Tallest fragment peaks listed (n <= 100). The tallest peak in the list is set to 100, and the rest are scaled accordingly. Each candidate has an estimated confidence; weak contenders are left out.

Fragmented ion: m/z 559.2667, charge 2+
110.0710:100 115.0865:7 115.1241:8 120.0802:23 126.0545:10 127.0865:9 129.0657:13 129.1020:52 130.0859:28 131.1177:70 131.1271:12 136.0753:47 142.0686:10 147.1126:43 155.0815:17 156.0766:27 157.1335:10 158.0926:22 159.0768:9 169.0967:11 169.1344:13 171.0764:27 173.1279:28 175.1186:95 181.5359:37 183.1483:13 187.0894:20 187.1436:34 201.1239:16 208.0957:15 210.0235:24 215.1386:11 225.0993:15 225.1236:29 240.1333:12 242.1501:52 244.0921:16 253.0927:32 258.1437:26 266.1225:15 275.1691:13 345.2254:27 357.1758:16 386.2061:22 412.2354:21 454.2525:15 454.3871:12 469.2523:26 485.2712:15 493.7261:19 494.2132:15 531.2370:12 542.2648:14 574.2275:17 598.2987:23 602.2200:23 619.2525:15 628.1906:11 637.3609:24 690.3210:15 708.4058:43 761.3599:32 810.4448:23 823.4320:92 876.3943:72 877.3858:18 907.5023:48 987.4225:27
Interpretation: LQDYEGHQK [confident]
Modifications: none | Calculated mass: 1116.5200 Da | Matched intensity: 36% | Measured neutral mass: 1116.519 Da | Peptide ends: one end was not made by the enzyme
Marked peaks: 110.0710 imm(H), 876.3943 y7, 242.1501 b2, 129.1020 y1-H2O, 136.0753 imm(Y), 147.1126 y1, 761.3599 y6, 225.1236 b2-NH3, 130.0859 y1-NH3, 987.4225 y8-NH3, 469.2523 y4, 258.1437 y2-NH3, 598.2987 y5, 412.2354 y3, 493.7261 y8-H2O++, 357.1758 b3, 494.2132 y8-NH3++, 275.1691 y2

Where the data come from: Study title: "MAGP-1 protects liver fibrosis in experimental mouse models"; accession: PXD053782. The sample comes from Mus musculus. Sample details: material: liver extracellular matrix scaffold; genotype: wild type (Mfap2+/+ littermate); treatment: carbon tetrachloride (CCl4) injection; time: 8 weeks of CCl4; extract: decellularized insoluble matrix, in-solution digest. The sample was digested using trypsin. Recorded with HCD fragmentation (instrument: LTQ Orbitrap Elite).